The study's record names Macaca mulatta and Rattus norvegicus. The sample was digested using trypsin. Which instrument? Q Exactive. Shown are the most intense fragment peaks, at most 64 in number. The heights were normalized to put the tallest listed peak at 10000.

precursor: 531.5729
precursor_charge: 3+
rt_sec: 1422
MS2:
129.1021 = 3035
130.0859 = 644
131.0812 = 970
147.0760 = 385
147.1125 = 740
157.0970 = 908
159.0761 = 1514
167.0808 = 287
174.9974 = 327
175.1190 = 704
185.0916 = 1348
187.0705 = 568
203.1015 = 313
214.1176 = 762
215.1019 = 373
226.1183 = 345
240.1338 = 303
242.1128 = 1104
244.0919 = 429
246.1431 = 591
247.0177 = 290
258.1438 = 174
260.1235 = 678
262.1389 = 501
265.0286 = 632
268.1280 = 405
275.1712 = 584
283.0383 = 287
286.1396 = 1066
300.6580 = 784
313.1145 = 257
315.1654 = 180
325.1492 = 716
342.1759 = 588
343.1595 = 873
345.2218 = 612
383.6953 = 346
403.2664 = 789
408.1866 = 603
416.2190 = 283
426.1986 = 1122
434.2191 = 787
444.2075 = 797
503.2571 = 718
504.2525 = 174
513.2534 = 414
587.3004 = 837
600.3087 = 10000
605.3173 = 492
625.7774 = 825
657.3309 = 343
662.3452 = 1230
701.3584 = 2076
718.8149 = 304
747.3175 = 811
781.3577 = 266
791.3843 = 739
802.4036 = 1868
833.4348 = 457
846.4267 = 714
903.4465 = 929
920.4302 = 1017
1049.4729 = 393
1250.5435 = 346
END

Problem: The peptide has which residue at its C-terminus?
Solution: The residue is lysine (K).

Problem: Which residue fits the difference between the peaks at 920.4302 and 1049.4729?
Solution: A gap of 129.0427 fits glutamate (E), residue mass 129.0426.

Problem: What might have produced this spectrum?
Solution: VGGEGGSEEEGSDKGAK
Chance of being right: 99%

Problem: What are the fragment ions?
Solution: 129.1021 a2; 130.0859 y1-17; 147.1125 y1; 157.0970 b2; 214.1176 b3; 244.0919 int(GGE); 258.1438 y3-17; 275.1712 y3; 315.1654 a4; 325.1492 b4-18; 343.1595 b4; 403.2664 y4; 605.3173 y6; 625.7774 y13^2+; 662.3452 y7; 718.8149 y15^2+; 747.3175 y16^2+; 791.3843 y8; 920.4302 y9; 1049.4729 y10; 1250.5435 y13
Probably mixed in: SATTTPSGSPR (2+, m/z 531.26): 159.0761 b2; 175.1190 y1; 260.1235 b3; 503.2571 y5; 600.3087 y6; 701.3584 y7; 802.4036 y8; 903.4465 y9